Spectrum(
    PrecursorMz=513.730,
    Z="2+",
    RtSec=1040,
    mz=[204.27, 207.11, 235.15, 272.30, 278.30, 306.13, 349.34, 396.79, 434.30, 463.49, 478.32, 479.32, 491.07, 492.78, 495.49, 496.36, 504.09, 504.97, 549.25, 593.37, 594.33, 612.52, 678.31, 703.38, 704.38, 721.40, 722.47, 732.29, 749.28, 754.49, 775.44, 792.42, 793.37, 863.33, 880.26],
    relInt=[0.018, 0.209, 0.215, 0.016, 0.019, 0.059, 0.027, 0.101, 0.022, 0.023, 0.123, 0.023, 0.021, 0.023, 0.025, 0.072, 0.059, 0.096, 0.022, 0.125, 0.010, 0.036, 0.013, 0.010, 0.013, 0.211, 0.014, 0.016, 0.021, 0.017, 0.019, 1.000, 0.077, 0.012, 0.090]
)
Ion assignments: 207.11 -> a_2 | 235.15 -> b_2 | 306.13 -> b_3 | 349.34 -> y_3 | 396.79 -> y_7^2 | 434.30 -> b_4 | 478.32 -> y_4 | 479.32 -> y_4 isotope | 504.97 -> p-H2O^2 | 549.25 -> b_5 | 593.37 -> y_5 | 594.33 -> y_5 isotope | 678.31 -> b_6 | 703.38 -> y_6-H2O | 721.40 -> y_6 | 722.47 -> y_6 isotope | 749.28 -> b_7 | 792.42 -> y_7 | 793.37 -> y_7 isotope | 880.26 -> b_8
Interpretation: AYAQDEAMK [99%]
Mods: none | Measured neutral mass: 1025.445 Da | Residues whose order the peaks leave open: A1-Y2

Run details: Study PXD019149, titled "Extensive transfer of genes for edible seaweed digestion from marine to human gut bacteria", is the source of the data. Sample: Bacteroides thetaiotaomicron. Sample details: strain: 3731. The protease used was trypsin. Instrument and fragmentation method: LTQ Orbitrap Classic, CID. Fragments were measured at unit resolution, so match them within 0.5 m/z.